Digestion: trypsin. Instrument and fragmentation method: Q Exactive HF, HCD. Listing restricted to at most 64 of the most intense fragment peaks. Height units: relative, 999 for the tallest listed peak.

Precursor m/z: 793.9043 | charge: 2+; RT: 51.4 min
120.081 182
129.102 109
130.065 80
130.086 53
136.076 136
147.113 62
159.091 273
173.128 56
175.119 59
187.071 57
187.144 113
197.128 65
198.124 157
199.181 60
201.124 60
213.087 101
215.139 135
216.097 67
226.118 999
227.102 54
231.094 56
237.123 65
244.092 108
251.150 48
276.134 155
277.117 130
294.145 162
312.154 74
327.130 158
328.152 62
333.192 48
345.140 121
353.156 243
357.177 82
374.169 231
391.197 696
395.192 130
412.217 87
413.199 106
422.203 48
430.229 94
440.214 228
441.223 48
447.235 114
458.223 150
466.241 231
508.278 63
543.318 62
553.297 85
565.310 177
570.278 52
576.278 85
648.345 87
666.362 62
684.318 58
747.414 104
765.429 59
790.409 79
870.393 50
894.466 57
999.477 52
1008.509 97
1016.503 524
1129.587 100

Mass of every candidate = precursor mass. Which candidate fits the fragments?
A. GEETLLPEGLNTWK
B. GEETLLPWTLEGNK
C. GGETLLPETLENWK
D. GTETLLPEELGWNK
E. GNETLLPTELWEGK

The peptide is GGETLLPETLENWK (C).

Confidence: high, 99%
Peak labels:
147.113  y1 +K
333.192  y2 +W
447.235  y3 +N
576.278  y4 +E
790.409  y6 +TL
1016.503  y8 +PE
1129.587  y9 +L
244.092  b3 +GGE
345.140  b4 +T
458.223  b5 +L
129.102  y1-H2O
130.086  y1-NH3
999.477  y8-NH3
327.130  b4-H2O
440.214  b5-H2O
553.297  b6-H2O
216.097  a3
430.229  a5
328.152  internal-PET
357.177  internal-LEN
570.278  internal-PETLE
684.318  internal-PETLEN
159.091  imm. W